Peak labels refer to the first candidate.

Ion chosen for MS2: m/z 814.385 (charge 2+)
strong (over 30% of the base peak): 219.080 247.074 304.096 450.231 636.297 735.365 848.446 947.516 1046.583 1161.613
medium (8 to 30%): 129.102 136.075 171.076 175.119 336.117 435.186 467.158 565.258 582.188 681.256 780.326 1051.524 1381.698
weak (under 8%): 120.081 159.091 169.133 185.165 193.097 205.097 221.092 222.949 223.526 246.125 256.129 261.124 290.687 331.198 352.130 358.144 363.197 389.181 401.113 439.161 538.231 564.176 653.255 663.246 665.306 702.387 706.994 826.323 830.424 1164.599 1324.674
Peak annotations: 175.119 [y1 +R] | 363.197 [y3 +TS] | 450.231 [y4 +S] | 565.258 [y5 +D] | 636.297 [y6 +A] | 735.365 [y7 +V] | 848.446 [y8 +L] | 947.516 [y9 +V] | 1046.583 [y10 +V] | 1161.613 [y11 +D] | 1324.674 [y12 +Y] | 1381.698 [y13 +G] | 247.074 [b2 +DM] | 304.096 [b3 +G] | 467.158 [b4 +Y] | 582.188 [b5 +D] | 681.256 [b6 +V] | 780.326 [b7 +V] | 564.176 [b5-18] | 663.246 [b6-18] | 219.080 [a2] | 193.097 [internal GY-28] | 221.092 [internal GY] | 336.117 [internal GYD] | 352.130 [internal MGY] | 435.186 [internal GYDV] | 136.075 [imm Y]
Rank 1: DMGYDVVLVADSTSR
Estimated probability: 99%
PTMs: none; Theoretical neutral mass: 1626.7559 Da; Bonds covered: 12 of 14; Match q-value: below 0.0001; Protein match: A-type ATP synthase subunit A (atpA, A0A060HN08); Protein positions: 322-336; Organism: Nitrososphaera viennensis; Observed mass: 1626.755 Da

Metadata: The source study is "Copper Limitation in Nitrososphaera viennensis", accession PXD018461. The sample was sourced from Nitrososphaera viennensis EN76. Conditions of this sample: strain: EN76; material: cells; treatment: copper limitation (TETA chelator); time: 13 days; extract: TRIzol protein extract. Digest: trypsin. Instrument = Q Exactive Plus. Peaks come from MaxQuant's processed lists, in which most multiply charged fragments are given as 1+.